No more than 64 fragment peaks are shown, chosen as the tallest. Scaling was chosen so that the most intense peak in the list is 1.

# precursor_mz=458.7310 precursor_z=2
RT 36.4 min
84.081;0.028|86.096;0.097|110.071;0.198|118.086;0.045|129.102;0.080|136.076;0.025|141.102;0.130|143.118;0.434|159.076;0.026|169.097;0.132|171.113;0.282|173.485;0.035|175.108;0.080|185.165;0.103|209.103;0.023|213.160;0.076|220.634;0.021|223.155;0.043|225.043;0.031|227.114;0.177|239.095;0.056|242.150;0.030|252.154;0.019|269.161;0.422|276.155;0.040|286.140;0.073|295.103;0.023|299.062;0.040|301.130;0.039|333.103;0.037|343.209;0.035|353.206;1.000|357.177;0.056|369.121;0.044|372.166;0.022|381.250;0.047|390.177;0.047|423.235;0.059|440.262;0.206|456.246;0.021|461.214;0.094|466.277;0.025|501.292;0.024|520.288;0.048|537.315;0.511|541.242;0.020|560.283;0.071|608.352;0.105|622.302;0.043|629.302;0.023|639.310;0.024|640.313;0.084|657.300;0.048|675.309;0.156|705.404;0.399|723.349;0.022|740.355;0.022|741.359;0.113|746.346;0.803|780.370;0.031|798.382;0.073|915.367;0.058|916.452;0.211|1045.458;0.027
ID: AVADVAYHA - 99%
Formula: C41H61N11O13 | Theoretical neutral mass: 915.4450 Da | Precursor error: +2.6 ppm | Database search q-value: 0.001 | Stretches of unproven order: A1-V2, H8-A9
Matched peaks:
y2 +HA: 227.11
y3 +Y: 390.18
y4 +A: 461.21
y5 +V: 560.28
y6 +D: 675.31
y7 +A: 746.35
b2 +AV: 171.11
b3 +A: 242.15
b4 +D: 357.18
b5 +V: 456.25
y2-H2O: 209.10
y3-H2O: 372.17
y6-H2O: 657.30
a2: 143.12
p: 916.45
internal VAD: 286.14
imm H: 110.07
imm Y: 136.08

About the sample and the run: The sample derives from Homo sapiens. The sample: run type: fraction series; strain: SK-N-MC expressing HLA-A*02:01; material: cells; health: Ewing sarcoma; treatment: untreated; extract: HLA class I peptides (bb7.2 immunoprecipitation); fraction: 2. Peptides analyzed as is, no protease digest. Recorded on Orbitrap Fusion.